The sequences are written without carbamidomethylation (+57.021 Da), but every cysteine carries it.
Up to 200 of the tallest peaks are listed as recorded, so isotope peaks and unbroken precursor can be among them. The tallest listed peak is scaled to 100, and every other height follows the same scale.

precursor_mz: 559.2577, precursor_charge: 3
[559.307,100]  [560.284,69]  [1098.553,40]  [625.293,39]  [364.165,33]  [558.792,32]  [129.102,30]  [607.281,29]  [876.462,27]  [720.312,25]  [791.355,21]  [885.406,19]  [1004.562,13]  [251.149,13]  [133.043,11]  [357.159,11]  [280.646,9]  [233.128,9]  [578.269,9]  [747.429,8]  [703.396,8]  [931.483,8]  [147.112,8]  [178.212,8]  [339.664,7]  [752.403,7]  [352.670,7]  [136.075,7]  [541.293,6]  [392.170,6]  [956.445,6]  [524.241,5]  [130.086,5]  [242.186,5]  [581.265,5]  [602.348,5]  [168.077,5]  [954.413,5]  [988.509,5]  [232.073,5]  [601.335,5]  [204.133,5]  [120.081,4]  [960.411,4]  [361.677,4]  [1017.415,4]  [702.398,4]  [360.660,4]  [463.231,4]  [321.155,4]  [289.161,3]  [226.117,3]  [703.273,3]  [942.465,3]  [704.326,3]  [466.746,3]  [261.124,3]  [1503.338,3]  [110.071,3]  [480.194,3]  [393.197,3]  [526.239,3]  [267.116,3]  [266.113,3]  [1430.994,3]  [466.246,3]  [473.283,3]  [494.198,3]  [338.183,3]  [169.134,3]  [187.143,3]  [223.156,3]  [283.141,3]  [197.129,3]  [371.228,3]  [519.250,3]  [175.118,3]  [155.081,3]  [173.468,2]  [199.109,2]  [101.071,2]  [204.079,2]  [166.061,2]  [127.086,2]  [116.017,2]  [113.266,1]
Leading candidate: IHSGETPYACPVCGK (very high)
Chemical formula: C71H110N20O23S2; Bond coverage: 12 of 14; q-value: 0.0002; Residues whose order the peaks leave open: I1-H2, G4-E5
Fragment assignments: 625.293 = b6, 364.165 = y3, 129.102 = y1-H2O, 607.281 = b6-H2O, 720.312 = y6, 791.355 = y7, 885.406 = b8, 251.149 = b2, 133.043 = imm(C(cam)), 357.159 = internal CPV, 280.646 = y5²⁺, 233.128 = internal PY-CO, 147.112 = y1, 352.670 = b7-H2O²⁺, 136.075 = imm(Y), 956.445 = b9, 524.241 = b5, 130.086 = y1-NH3, 954.413 = y8, 232.073 = internal AC, 204.133 = y2, 361.677 = b7²⁺, 360.660 = y6²⁺, 463.231 = y4, 704.326 = b7-H2O, 261.124 = internal PY, 110.071 = imm(H), 526.239 = y9²⁺, 338.183 = b3, 169.134 = internal PV-CO, 223.156 = a2, 197.129 = internal PV, 199.109 = internal TP, 204.079 = internal AC-CO

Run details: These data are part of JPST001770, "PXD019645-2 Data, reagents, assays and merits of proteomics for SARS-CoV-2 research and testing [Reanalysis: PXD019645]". Cleaved with trypsin. The experiment used Orbitrap Fusion Lumos as its mass spectrometer.